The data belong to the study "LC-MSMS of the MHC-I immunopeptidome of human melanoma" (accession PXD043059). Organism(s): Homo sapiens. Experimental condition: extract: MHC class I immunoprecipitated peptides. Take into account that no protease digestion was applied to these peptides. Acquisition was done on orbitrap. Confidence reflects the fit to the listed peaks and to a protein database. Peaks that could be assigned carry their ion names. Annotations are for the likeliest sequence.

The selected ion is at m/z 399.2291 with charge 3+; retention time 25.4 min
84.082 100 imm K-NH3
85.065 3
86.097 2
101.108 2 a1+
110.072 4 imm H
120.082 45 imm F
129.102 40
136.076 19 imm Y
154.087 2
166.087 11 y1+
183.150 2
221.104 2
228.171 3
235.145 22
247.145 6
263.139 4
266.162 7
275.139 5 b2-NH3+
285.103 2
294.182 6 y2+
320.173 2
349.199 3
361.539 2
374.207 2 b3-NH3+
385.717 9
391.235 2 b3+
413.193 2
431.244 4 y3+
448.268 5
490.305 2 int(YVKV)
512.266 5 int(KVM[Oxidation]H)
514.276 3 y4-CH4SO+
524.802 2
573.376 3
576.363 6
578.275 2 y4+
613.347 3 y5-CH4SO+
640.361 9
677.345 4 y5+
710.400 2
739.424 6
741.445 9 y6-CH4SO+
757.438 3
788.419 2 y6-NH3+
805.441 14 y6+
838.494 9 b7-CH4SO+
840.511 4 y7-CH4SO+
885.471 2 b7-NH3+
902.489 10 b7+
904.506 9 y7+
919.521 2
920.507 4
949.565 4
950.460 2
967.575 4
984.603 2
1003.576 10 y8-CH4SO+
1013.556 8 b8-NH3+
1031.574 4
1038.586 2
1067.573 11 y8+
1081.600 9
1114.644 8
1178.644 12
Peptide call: KYVKVM[Oxidation]HKF
Confidence: high
Molecular formula: C57H90N14O12S; Calculated monoisotopic mass: 1194.6583 Da; Precursor error: +6.0 ppm; Intensity explained: 60%; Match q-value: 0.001; Observed mass: 1194.665 Da; Residues whose order the peaks leave open: none